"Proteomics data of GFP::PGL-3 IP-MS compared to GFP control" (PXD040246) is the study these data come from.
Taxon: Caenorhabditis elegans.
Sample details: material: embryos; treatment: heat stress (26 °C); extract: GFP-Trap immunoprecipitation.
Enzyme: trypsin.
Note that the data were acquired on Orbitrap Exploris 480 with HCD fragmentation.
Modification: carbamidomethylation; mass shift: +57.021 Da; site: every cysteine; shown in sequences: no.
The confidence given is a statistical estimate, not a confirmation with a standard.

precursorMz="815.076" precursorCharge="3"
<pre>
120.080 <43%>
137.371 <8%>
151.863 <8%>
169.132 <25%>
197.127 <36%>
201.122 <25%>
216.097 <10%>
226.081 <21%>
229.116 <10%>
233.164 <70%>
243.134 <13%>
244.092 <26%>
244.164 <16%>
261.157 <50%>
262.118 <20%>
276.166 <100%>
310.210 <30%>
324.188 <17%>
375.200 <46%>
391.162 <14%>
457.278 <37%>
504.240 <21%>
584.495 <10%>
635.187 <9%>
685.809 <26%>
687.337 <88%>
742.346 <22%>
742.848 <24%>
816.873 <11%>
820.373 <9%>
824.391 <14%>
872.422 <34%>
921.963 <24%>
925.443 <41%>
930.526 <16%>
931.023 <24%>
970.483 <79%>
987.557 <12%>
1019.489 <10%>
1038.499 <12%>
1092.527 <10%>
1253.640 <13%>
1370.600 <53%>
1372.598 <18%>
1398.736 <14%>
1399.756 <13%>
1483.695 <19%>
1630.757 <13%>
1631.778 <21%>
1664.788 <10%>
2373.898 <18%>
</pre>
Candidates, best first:
1) IFNEPVIFLGCDITHPAAGDTR | 0.99
Modifications: only the fixed ones
Elemental formula: C109H167N29O33S
Theoretical neutral mass: 2442.2002 Da
Bond coverage: 12 of 21
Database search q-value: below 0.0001
Neutral mass: 2442.206 Da
Residues whose order the peaks leave open: I1-F2, G10-I13, P16-D20, T21-R22
Assignments: Imm-F (120.080) | PV-CO internal (169.132) | PV internal (197.127) | DI-CO internal (201.122) | y(4)-NH3++ (216.097) | NE-H2O internal (226.081) | DI internal (229.116) | a(2) (233.164) | NE internal (244.092) | b(2) (261.157) | FN internal (262.118) | y(2) (276.166) | PVI internal (310.210) | b(3) (375.200) | FNE internal (391.162) | PVIF internal (457.278) | b(4) (504.240) | y(13)++ (685.809) | y(7) (687.337) | y(14)++ (742.346) | y(14)++ iso1 (742.848) | y(8) (824.391) | y(16)++ (872.422) | y(17)++ (921.963) | y(9) (925.443) | y(18)++ (970.483) | y(13) (1370.600) | y(14) (1483.695) | y(15) (1630.757)